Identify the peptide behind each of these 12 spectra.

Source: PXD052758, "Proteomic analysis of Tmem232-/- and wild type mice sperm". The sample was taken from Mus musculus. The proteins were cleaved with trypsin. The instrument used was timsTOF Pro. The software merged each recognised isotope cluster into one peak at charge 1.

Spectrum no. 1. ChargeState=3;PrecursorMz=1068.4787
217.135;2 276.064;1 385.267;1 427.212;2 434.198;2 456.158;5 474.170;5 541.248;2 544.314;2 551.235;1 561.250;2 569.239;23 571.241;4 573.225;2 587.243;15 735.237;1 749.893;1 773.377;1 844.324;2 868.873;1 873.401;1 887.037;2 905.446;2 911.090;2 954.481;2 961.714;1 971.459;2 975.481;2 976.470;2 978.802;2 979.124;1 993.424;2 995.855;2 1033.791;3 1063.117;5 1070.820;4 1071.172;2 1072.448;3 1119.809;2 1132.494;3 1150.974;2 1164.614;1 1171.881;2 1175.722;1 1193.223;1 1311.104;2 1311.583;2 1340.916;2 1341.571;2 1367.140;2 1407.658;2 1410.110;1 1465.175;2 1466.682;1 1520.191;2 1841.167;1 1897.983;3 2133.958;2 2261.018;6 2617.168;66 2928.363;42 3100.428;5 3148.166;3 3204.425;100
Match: DC[+57.0215]PTLPC[+57.0215]VEGC[+57.0215]EC[+57.0215]QSGHILSGTTC[+57.0215]VPLR
Posterior probability: 0.90
Also possible: none
Labelled peaks:
- b2, 276.06
- b4-H2O, 456.16
- b4, 474.17
- b5-H2O, 569.24
- b5, 587.24
- b7, 844.32
- b9, 1072.45
- b20²⁺, 1150.97
- y25-NH3²⁺, 1407.66
- b25²⁺, 1410.11
- y20, 2261.02
- y23, 2617.17
- y26, 2928.36

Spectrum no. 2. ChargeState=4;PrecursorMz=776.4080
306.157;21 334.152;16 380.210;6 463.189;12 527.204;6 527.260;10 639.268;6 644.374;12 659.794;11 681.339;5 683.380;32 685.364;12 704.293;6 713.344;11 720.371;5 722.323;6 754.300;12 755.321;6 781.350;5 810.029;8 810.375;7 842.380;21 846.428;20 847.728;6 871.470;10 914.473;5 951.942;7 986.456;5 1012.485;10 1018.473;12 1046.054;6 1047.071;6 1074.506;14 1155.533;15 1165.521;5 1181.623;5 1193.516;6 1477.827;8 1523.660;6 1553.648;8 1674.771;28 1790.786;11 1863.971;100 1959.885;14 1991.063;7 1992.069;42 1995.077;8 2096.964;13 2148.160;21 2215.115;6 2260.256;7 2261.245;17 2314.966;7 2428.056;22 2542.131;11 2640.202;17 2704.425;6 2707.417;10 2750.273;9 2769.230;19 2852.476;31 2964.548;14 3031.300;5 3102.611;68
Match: HLFEWELGVKPC[+57.0215]ERPVLVTEPSLNPR
Posterior probability: 0.90
Also possible: none
Labelled peaks:
- b3-H2O, 380.21
- b4, 527.26
- y6, 683.38
- b5, 713.34
- b6, 842.38
- b8, 1012.49
- b17²⁺, 1046.05
- y13, 1477.83
- y16, 1863.97
- y17, 1992.07
- y19, 2148.16
- y20, 2261.25
- y24, 2852.48
- precursor, 3102.61

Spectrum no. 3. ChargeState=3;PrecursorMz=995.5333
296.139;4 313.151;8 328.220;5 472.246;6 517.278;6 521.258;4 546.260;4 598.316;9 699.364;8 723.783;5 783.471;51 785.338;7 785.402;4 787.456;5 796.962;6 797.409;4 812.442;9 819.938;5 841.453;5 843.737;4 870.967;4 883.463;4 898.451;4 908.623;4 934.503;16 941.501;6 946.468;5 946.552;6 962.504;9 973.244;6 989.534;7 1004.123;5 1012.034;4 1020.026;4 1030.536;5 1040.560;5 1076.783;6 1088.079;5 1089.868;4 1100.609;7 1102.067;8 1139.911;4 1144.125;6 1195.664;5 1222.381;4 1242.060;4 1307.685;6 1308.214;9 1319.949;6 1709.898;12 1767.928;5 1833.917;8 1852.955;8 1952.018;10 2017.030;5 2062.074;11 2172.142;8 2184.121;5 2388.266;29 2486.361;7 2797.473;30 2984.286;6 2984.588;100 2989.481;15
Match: VSPSQVTLLDPVSKEELESYPLDAIVR
Posterior probability: 0.90
Also possible: none
Labelled peaks:
- int(PSQ), 313.15
- int(TLL), 328.22
- y9²⁺, 517.28
- b6, 598.32
- b7, 699.36
- y7, 783.47
- b8, 812.44
- y8, 946.55
- y26³⁺, 962.50
- precursor-H2O³⁺, 989.53
- b19²⁺, 1020.03
- y18²⁺, 1030.54
- b10, 1040.56
- y23²⁺, 1307.69
- b16, 1709.90
- b18, 1952.02
- b20-H2O, 2184.12
- y22, 2486.36
- precursor, 2984.59

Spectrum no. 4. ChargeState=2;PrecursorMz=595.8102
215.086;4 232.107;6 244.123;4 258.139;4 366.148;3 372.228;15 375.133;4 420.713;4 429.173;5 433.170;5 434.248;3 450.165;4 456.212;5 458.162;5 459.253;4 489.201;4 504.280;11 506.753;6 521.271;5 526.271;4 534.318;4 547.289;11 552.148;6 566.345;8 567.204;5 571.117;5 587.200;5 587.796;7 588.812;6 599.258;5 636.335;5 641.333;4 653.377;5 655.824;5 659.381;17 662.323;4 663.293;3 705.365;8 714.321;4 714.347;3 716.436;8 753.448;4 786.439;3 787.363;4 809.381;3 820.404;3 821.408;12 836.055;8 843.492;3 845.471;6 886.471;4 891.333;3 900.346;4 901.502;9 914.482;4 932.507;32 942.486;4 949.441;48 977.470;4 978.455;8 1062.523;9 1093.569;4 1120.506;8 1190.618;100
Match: KIEDFWGPAK
Posterior probability: 0.98
Also possible: none
Labelled peaks:
- y4, 372.23
- y6, 705.37
- y7, 820.40
- y8, 949.44
- y9, 1062.52
- precursor, 1190.62

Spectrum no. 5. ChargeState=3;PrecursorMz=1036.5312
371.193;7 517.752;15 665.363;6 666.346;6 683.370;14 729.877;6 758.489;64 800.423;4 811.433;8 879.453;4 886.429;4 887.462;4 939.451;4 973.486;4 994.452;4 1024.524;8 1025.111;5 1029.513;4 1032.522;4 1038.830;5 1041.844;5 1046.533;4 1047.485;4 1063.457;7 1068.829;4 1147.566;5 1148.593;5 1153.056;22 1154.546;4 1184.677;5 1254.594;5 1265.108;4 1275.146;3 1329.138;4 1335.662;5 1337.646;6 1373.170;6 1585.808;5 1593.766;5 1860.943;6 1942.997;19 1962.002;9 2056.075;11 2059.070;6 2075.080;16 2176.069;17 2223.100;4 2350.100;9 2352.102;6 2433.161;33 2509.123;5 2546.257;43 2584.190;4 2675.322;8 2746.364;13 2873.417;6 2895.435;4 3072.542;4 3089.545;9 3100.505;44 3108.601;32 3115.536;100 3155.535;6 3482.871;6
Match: LVYLLRPPMTNC[+57.0215]ISNSTLPTGETSVDTK
Posterior probability: 0.90
Also possible: none
Labelled peaks:
- y10²⁺, 517.75
- b12²⁺, 729.88
- b6, 758.49
- y11, 1147.57
- b10, 1184.68
- y13, 1335.66
- b17-H2O, 1943.00
- b18-H2O, 2056.08
- y22, 2350.10
- y26, 2895.44

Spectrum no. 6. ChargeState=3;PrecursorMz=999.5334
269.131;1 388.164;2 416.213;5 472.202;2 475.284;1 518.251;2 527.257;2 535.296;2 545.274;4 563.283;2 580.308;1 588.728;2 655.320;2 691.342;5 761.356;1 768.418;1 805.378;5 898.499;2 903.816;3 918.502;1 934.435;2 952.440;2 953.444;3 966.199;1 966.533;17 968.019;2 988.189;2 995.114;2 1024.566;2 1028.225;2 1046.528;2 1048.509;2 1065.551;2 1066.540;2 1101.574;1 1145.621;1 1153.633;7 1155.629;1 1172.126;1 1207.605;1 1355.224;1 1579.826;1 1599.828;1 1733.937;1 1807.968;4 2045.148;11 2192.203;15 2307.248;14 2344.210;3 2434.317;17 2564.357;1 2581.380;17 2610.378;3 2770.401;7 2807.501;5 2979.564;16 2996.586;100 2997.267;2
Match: TSVQFQNFLPTVVHPGDLQTQLAVQTK
Posterior probability: 0.90
Also possible: none
Labelled peaks:
- b4, 416.21
- y4, 475.28
- b5-H2O, 545.27
- b5, 563.28
- b6, 691.34
- y14²⁺, 768.42
- b7, 805.38
- y24³⁺, 903.82
- b8-H2O, 934.44
- b8, 952.44
- y18²⁺, 966.53
- b19-NH3²⁺, 1046.53
- b9-NH3, 1048.51
- b9, 1065.55
- y21²⁺, 1153.63
- y24²⁺, 1355.22
- y16, 1733.94
- y19, 2045.15
- y20, 2192.20
- y22, 2434.32
- y23-NH3, 2564.36
- y23, 2581.38
- precursor, 2996.59

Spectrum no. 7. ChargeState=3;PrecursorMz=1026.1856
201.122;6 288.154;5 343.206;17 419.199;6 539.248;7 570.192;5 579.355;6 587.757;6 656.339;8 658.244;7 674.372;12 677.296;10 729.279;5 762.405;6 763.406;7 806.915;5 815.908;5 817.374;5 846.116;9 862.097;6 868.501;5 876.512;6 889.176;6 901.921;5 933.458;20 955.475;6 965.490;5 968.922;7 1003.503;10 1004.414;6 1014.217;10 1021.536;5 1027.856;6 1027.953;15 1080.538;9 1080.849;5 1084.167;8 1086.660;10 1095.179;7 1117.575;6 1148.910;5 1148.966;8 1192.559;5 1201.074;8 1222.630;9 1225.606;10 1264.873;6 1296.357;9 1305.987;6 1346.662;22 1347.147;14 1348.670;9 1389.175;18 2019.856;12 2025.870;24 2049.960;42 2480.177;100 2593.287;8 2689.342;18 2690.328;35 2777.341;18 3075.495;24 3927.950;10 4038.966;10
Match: LSVSPLPTLTEDDELLC[+57.0215]LFGDSPPHPAR
Posterior probability: 0.90
Also possible: none
Labelled peaks:
- b2, 201.12
- y3, 343.21
- b6-H2O, 579.36
- y6, 674.37
- y9, 933.46
- y10, 1080.54
- y25²⁺, 1389.18
- y18-H2O, 2049.96
- y22, 2480.18
- y23, 2593.29
- y24, 2690.33
- y25, 2777.34

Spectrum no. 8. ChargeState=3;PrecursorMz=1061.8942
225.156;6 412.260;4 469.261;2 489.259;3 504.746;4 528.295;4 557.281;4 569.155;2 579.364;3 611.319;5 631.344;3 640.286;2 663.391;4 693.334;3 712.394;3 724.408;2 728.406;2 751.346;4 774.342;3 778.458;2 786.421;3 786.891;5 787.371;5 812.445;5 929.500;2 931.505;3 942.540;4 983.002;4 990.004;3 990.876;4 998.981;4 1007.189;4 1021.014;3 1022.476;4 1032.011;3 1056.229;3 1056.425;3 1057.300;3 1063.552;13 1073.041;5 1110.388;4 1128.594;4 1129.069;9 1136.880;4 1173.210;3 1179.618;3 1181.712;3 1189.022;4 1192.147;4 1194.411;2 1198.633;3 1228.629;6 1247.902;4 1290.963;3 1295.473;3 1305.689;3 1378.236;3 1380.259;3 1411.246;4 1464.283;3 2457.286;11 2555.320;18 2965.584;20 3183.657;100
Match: MSPLSIVTVLVDKIDMC[+57.0215]KHSLSPEQDIK
Posterior probability: 0.90
Also possible: none
Labelled peaks:
- b6-H2O, 611.32
- b7, 728.41
- y13²⁺, 786.89
- y8, 929.50
- y17²⁺, 1022.48
- precursor-NH3³⁺, 1056.23
- y19²⁺, 1128.59
- y21²⁺, 1228.63
- y24²⁺, 1378.24
- y22, 2555.32
- y26, 2965.58
- precursor, 3183.66

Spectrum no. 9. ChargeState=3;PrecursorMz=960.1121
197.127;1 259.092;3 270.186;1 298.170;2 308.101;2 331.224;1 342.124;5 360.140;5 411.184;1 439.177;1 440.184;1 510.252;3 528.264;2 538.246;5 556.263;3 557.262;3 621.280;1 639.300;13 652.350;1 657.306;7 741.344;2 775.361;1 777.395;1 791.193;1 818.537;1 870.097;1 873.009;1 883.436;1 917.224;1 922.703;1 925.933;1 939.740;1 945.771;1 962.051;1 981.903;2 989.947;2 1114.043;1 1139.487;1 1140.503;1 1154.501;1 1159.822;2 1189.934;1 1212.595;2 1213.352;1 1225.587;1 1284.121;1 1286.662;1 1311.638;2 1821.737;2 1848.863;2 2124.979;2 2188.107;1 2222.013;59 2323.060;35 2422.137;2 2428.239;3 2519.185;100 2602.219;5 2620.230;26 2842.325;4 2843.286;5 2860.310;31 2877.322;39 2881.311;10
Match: EETPVTPFEESTEEEREQEEAAALK
Posterior probability: 0.90
Also possible: none
Labelled peaks:
- int(PV), 197.13
- b2, 259.09
- b3, 360.14
- b4-H2O, 439.18
- a5, 528.26
- b5-H2O, 538.25
- b5, 556.26
- b6-H2O, 639.30
- b6, 657.31
- y16, 1848.86
- y18, 2124.98
- y19, 2222.01
- y20, 2323.06
- y21, 2422.14
- y22, 2519.19
- y23-H2O, 2602.22
- y23, 2620.23

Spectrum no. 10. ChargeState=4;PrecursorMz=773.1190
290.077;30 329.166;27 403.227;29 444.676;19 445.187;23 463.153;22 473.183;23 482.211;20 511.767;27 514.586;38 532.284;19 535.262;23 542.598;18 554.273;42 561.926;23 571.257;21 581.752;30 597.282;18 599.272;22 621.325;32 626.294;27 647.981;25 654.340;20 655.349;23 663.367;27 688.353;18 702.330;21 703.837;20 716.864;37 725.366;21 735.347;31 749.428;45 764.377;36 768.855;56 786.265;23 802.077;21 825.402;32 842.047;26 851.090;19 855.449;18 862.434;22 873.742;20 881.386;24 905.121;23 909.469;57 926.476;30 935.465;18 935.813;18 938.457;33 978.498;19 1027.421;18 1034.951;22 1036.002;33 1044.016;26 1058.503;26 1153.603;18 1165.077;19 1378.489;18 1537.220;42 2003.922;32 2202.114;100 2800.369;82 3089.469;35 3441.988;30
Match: C[+57.0215]EAFGWHTIIVDGHSVEELC[+57.0215]KAFGQAK
Posterior probability: 0.90
Also possible: none
Labelled peaks:
- b2, 290.08
- y4, 403.23
- b7²⁺, 444.68
- int(SVEE), 445.19
- int(GWHT), 482.21
- y9²⁺, 511.77
- y14³⁺, 535.26
- y15³⁺, 554.27
- b10-H2O²⁺, 599.27
- y6, 621.33
- y13-NH3²⁺, 725.37
- y7, 749.43
- precursor-NH3⁴⁺, 768.86
- y8, 909.47
- y20, 2202.11
- y25, 2800.37

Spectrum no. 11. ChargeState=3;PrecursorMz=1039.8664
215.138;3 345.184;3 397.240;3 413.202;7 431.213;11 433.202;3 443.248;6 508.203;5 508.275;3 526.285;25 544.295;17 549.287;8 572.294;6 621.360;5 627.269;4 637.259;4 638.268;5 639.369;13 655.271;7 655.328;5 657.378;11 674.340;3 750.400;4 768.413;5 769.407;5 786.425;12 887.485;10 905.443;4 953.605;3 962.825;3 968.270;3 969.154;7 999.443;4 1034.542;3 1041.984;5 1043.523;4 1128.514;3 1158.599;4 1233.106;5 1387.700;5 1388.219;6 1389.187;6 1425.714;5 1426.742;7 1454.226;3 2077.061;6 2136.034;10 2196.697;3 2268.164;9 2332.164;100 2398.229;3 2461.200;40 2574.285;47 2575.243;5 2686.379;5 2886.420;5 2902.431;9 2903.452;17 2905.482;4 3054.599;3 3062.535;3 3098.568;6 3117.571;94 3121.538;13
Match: TIESILEPVAQQISHLVIM[+15.9949]HEEGEVDGK
Posterior probability: 0.90
Also possible: none
Labelled peaks:
- b2, 215.14
- b4-H2O, 413.20
- b4, 431.21
- int(IESI), 443.25
- b5-H2O, 526.29
- b5, 544.30
- b6-H2O, 639.37
- b6, 657.38
- b7-H2O, 768.41
- b7, 786.43
- y9, 999.44
- y25²⁺, 1387.70
- y19, 2136.03
- y21-CH4SO, 2268.16
- y21, 2332.16
- y22, 2461.20
- y23, 2574.29
- y26-NH3, 2886.42
- y26, 2903.45
- precursor, 3117.57

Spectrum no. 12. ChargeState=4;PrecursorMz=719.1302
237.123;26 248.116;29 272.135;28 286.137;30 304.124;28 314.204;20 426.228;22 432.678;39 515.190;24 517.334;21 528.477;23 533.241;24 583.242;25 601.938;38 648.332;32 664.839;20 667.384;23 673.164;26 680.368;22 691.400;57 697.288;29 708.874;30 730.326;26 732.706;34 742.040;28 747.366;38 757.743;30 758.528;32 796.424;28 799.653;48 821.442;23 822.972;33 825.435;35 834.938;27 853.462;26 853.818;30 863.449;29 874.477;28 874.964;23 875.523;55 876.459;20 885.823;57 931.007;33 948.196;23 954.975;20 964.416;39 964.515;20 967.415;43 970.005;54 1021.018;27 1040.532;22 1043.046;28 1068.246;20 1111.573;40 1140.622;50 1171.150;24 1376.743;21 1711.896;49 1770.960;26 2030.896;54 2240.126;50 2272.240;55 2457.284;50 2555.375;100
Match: SMVVADSVSHITQHLQHQALSSISVAK
Posterior probability: 0.90
Also possible: none
Labelled peaks:
- y5, 517.33
- y7, 691.40
- y21³⁺, 757.74
- y16²⁺, 874.48
- y9, 875.52
- y25³⁺, 885.82
- y17²⁺, 931.01
- y19²⁺, 1043.05
- y11, 1140.62
- y23, 2457.28